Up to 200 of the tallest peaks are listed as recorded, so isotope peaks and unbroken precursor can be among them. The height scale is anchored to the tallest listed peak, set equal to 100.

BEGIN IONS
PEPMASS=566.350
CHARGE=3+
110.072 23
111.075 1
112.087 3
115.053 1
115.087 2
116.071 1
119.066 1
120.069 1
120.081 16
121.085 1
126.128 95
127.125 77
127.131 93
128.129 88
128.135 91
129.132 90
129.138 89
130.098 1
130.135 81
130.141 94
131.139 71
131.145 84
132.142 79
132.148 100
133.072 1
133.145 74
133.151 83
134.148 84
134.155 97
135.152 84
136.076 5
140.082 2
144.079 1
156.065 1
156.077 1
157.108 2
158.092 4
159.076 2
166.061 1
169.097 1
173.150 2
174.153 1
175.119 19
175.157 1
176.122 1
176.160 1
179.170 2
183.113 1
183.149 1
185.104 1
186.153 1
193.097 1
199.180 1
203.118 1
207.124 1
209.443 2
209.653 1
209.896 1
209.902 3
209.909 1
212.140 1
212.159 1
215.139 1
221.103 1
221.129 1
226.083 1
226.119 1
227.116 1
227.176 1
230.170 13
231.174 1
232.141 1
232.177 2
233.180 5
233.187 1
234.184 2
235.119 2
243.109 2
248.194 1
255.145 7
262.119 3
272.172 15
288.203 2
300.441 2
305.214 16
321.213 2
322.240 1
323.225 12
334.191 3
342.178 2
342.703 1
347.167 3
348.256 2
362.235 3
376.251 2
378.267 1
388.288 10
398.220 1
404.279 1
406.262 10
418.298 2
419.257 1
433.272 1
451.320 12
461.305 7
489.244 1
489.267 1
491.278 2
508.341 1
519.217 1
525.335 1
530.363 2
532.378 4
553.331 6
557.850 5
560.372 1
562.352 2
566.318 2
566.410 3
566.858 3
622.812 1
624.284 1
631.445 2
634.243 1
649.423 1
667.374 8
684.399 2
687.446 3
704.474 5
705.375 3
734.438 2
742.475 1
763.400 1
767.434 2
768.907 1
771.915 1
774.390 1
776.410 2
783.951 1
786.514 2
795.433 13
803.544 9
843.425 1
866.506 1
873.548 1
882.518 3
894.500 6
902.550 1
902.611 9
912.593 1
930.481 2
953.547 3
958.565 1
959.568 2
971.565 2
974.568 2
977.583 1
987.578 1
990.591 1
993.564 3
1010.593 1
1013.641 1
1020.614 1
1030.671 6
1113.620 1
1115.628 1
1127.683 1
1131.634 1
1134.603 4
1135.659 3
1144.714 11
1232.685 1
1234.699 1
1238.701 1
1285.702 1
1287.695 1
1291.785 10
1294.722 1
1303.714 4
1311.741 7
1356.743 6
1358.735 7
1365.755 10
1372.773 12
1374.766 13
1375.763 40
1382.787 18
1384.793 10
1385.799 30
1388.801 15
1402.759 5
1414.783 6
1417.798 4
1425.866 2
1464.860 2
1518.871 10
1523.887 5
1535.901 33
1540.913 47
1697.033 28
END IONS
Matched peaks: y1+ = 175.119, y2+ = 272.172, y3+ = 704.474, y4+ = 803.544, y5+ = 902.611, y6+ = 1030.671, y7+ = 1144.714, y8+ = 1291.785, b1+ = 406.262, b2+ = 553.331, b3+ = 667.374, b4+ = 795.433, b5+ = 894.500, b6+ = 993.564, b7+ = 1425.866, y1-H2O+ = 157.108, y1-NH3+ = 158.092, y2-NH3+ = 255.145, y3-NH3+ = 687.446, y4-NH3+ = 786.514, y6-NH3+ = 1013.641, y7-NH3+ = 1127.683, a1+ = 378.267, a2+ = 525.335, a4+ = 767.434, a5+ = 866.506, precursor+ = 1697.033, int(NQV) = 342.178, int(FNQV) = 489.244, int(VVK[TMTpro]) = 631.445, Imm-R-NH3 = 112.087, Imm-F = 120.081, whole tag = 305.214, reporter ion = 126.128, reporter ion = 127.125, reporter ion = 127.131, reporter ion = 128.129, reporter ion = 128.135, reporter ion = 129.132, reporter ion = 129.138, reporter ion = 130.135, reporter ion = 130.141, reporter ion = 131.139, reporter ion = 131.145, reporter ion = 132.142, reporter ion = 132.148, reporter ion = 133.145, reporter ion = 133.151, reporter ion = 134.148, reporter ion = 134.155, reporter ion = 135.152, Imm-F M+1 = 121.085, y1+ M+1 = 176.122
Call: [TMTpro]-TFNQVVK[TMTpro]PR 99%
Modified residues: a TMTpro tag on the N-terminus and a TMTpro tag on K7 | Theoretical neutral mass: 1696.0281 Da | Intensity explained: 77% | Bonds covered: 8 of 8 | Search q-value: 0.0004 | Protein match: G-patch domain and KOW motifs-containing protein (GPKOW, Q92917) | Position in protein: 186-194 | Taxon: Homo sapiens | Observed mass: 1696.028 Da

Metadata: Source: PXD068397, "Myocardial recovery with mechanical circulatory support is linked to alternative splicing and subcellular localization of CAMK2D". Sample origin: Homo sapiens. Digestion protease: trypsin. Acquired on Q Exactive HF-X. Processing: isotope clusters collapsed and converted to charge 1; other peaks left as measured.